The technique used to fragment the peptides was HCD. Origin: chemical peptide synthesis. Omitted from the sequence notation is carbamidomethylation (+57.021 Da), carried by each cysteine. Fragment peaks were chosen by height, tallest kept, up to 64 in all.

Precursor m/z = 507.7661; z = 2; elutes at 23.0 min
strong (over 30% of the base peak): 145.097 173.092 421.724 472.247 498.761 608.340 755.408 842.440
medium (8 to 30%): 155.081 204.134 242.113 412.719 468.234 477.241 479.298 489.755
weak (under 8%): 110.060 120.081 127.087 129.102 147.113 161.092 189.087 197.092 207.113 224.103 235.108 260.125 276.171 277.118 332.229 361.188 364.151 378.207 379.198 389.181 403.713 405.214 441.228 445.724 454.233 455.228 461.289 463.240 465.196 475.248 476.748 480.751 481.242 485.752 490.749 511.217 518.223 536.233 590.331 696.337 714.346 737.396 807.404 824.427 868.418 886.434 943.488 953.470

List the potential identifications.
ATSFEFKGK
Estimated confidence: 99%

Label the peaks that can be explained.
120.081 -> Imm-F, 129.102 -> y1-H2O, 145.097 -> a2, 147.113 -> y1, 155.081 -> b2-H2O, 161.092 -> internal TS-CO, 173.092 -> b2, 189.087 -> internal TS, 204.134 -> y2, 207.113 -> internal SF-CO, 235.108 -> internal SF, 242.113 -> b3-H2O, 260.125 -> b3, 276.171 -> internal FK, 277.118 -> internal FE, 332.229 -> y3, 364.151 -> internal SFE, 378.207 -> y6++, 389.181 -> b4-H2O, 405.214 -> internal EFK, 412.719 -> y7-H2O++, 421.724 -> y7++, 461.289 -> y4-H2O, 463.240 -> y8-H2O++, 465.196 -> internal TSFE, 472.247 -> y8++, 479.298 -> y4, 498.761 -> parent-H2O++, 511.217 -> internal SFEF, 518.223 -> b5-H2O, 536.233 -> b5, 590.331 -> y5-H2O, 608.340 -> y5, 737.396 -> y6-H2O, 755.408 -> y6, 824.427 -> y7-H2O, 842.440 -> y7, 868.418 -> b8, 943.488 -> y8

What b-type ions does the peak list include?
b2, b3, b5 and b8.

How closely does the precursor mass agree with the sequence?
-0.5 ppm, based on a calculated m/z of 507.7664.